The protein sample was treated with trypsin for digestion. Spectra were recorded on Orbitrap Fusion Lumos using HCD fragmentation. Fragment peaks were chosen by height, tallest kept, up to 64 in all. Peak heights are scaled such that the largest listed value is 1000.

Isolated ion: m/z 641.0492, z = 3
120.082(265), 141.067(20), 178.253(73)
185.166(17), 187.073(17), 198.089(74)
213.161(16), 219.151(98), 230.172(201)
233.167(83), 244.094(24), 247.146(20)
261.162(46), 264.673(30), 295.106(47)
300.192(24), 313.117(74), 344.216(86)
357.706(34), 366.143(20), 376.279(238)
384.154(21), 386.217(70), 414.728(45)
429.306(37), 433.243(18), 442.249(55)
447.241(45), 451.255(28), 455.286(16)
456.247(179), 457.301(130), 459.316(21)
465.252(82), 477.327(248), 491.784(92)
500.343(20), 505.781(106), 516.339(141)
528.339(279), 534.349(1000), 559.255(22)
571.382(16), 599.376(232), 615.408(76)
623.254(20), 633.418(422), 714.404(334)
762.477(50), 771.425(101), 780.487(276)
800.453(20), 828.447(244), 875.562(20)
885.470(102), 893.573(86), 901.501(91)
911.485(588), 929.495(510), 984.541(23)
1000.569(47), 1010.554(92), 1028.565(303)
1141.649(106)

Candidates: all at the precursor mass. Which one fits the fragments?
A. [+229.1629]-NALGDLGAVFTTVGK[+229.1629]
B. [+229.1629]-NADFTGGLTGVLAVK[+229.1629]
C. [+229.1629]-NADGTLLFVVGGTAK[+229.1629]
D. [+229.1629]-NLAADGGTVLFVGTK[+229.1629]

(D)
A count of matched b and y ions gives 4 for A, 2 for B, 2 for C and 16 for D.

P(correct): 99%
Peak identities: 120.082 = F immonium, 185.166 = VL-CO internal, 187.073 = AD internal, 213.161 = VL internal, 219.151 = FV-CO internal, 230.172 = whole tag, 233.167 = LF-CO internal, 244.094 = ADG internal, 247.146 = FV internal, 261.162 = LF internal, 344.216 = b1, 376.279 = y1, 429.306 = a2, 457.301 = b2, 459.316 = y2-H2O, 477.327 = y2, 500.343 = a3, 516.339 = y3-H2O, 528.339 = b3, 534.349 = y3, 571.382 = a4, 599.376 = b4, 615.408 = y4-H2O, 633.418 = y4, 714.404 = b5, 762.477 = y5-H2O, 771.425 = b6, 780.487 = y5, 800.453 = a7, 828.447 = b7, 875.562 = y6-H2O, 893.573 = y6, 901.501 = a8, 911.485 = b8-H2O, 929.495 = b8, 1000.569 = a9, 1010.554 = b9-H2O, 1028.565 = b9, 1141.649 = b10